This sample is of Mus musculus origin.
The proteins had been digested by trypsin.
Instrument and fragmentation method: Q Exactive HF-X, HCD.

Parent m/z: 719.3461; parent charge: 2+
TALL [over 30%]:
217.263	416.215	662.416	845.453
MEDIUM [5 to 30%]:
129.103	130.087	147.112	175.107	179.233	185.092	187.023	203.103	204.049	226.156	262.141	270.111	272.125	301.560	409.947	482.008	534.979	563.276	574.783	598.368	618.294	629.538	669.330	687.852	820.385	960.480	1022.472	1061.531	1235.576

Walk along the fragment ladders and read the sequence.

The 2+ precursor at m/z 719.3461 corresponds to a neutral mass of 1436.678 Da.

y ladder from the C-terminus, baseline water + proton = 19.018:
y1 147.112: +128.094 = K
y2 262.141: +115.029 = D
y4 416.215: +154.074 = tentatively G + P, order unknown
y5 563.276: +147.061 = F
y(n) 845.453: +282.177 = an open gap
y(n) 960.480: +115.027 = D
y(n) 1061.531: +101.051 = T
y(n) 1235.576: +174.045 = tentatively A + C, or S + S, order unknown
MH+ minus the last y ion: 202.11 = possibly T + T

Series: b; read from: N-terminus; start: a proton (1.007):
b2 203.103: +202.096 = tentatively A + M, or C + V, or T + T, order unknown
b(n) 1022.472: +819.369 = an open gap

From these steps alone: [gap 202.096][gap 174.045]TD[gap 282.177]F[gap 154.074]DK.

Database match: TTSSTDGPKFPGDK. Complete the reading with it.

TT weighs 202.095, for the gap of 202.096.
SS weighs 174.064, for the gap of 174.045.
GPK weighs 282.169, for the gap of 282.177.
PG weighs 154.074, for the gap of 154.074.
Total: 1436.678 Da calculated, 1436.678 Da from the precursor.

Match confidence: high
Labelled peaks: 147.112 -> y(1), 262.141 -> y(2), 416.215 -> y(4), 563.276 -> y(5), 845.453 -> y(8), 960.480 -> y(9), 1061.531 -> y(10), 574.783 -> y(11)^2+, 1235.576 -> y(12), 618.294 -> y(12)^2+, 203.103 -> b(2), 1022.472 -> b(10), 129.103 -> y(1)-18, 130.087 -> y(1)-17, 185.092 -> b(2)-18, 272.125 -> b(3)-18, 175.107 -> a(2), 226.156 -> internal PK, 270.111 -> internal DGP